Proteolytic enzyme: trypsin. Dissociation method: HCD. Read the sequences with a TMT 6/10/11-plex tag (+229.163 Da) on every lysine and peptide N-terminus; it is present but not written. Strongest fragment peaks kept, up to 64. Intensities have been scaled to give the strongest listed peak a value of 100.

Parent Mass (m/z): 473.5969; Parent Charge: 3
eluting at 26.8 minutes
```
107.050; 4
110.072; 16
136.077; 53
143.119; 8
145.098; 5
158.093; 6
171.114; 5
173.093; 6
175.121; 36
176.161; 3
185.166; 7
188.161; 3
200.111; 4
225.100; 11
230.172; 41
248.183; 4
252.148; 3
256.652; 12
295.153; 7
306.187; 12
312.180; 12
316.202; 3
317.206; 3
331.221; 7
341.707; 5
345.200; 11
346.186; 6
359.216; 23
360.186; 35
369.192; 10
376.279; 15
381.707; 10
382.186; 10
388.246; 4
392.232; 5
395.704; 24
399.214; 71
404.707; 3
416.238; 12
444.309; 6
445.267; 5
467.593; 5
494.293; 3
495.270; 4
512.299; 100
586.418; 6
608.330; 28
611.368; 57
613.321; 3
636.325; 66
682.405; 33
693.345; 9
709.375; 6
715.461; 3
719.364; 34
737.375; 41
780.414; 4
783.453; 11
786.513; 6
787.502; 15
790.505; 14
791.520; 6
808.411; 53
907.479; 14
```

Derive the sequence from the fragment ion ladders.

The neutral mass of the precursor (m/z 473.5969, 3+) is 1417.769 Da.

y series, C-terminal end first, starting from the mass of water plus a proton (19.018):
y1 175.121: +156.103 = R
y2 312.180: +137.059 = H
y3 399.214: +87.034 = S
y4 512.299: +113.085 = L/I
y5 611.368: +99.069 = V
y6 682.405: +71.037 = A
y7 783.453: +101.048 = T
Step from the last y ion to MH+: 635.32 = a gap, left open

Reading from the N-terminal end, the b series starts at a proton (1.007):
b1 345.200: +344.193 = D with the terminal +229.16
b2 416.238: +71.038 = A
b4 636.325: +220.087 = a gap that fits G + Y (order open)
b5 737.375: +101.050 = T
b6 808.411: +71.036 = A
b7 907.479: +99.068 = V

Combined: DA[gap 220.087]TAVLSHR. These steps give only the mass of each gap. Each L may be isoleucine.

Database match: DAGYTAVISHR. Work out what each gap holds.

- GY: calculated 220.085, observed 220.087
Whole peptide: calculated 1417.752 Da, measured 1417.769.

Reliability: 99%
Assigned peaks:
  175.12 y1
  312.18 y2
  399.21 y3
  200.11 y3 2+
  512.30 y4
  256.65 y4 2+
  611.37 y5
  306.19 y5 2+
  682.41 y6
  341.71 y6 2+
  783.45 y7
  392.23 y7 2+
  345.20 b1
  416.24 b2
  636.33 b4
  737.38 b5
  808.41 b6
  907.48 b7
  158.09 y1-NH3
  295.15 y2-NH3
  382.19 y3-NH3
  494.29 y4-H2O
  495.27 y4-NH3
  719.36 b5-H2O
  317.21 a1
  388.25 a2
  445.27 a3
  608.33 a4
  709.38 a5
  780.41 a6
  467.59 precursor-H2O 3+
  143.12 AV-CO internal
  145.10 TA-CO internal
  171.11 AV internal
  173.09 TA internal
  225.10 SH internal
  110.07 imm. H
  136.08 imm. Y
  230.17 intact tag